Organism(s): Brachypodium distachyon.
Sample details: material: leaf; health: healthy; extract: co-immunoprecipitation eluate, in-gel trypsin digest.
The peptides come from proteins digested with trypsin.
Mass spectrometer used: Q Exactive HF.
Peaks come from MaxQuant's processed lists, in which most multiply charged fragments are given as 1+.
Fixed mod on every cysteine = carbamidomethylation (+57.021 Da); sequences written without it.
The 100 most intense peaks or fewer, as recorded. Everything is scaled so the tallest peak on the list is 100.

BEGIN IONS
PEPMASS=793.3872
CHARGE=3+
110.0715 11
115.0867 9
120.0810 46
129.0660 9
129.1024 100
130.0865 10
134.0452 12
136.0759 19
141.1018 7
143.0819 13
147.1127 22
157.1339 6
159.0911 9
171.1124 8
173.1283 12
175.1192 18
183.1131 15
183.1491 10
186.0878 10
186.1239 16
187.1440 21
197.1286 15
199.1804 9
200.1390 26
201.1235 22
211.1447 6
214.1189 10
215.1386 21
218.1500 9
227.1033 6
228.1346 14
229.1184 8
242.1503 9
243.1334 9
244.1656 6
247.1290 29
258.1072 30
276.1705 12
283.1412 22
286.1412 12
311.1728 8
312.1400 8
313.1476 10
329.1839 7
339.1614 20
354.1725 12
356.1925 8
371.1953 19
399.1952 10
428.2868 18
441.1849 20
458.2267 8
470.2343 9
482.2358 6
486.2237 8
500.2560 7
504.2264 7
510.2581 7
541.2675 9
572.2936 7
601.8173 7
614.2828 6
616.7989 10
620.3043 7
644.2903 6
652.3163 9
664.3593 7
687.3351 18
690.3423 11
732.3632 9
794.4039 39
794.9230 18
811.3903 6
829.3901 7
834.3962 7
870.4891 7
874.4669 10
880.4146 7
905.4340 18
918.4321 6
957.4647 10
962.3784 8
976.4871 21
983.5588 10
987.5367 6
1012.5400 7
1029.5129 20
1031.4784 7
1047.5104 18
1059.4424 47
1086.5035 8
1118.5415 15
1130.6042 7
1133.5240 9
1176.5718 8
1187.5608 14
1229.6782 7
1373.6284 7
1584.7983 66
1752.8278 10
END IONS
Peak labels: y1 +D = 134.0452, y2 +I = 247.1290, y4 +QE = 504.2264, b2 +GK = 186.1239, b6 = 620.3043, b8 +DV = 834.3962, b9 +A = 905.4340, b11 +AA = 1047.5104, b12 +A = 1118.5415, b14^2 +GG = 616.7989, b15^2 +A = 652.3163, y2-H2O = 229.1184, y4-H2O = 486.2237, b11-H2O = 1029.5129, b20-NH3^2 = 829.3901, immonium F = 120.0810
Possible sequences: {"GKFTADDVAAAAGGAAATGASLQEID": 0.90}
PTMs: none | Error: +0.0 ppm | Intensity explained: 17% | Cleavages seen: 11 of 25 | From protein: KOW domain-containing protein (LOC100826639, I1HD20) | Protein positions: 132-157 | Protein's organism: Brachypodium distachyon | Neutral mass: 2377.140 Da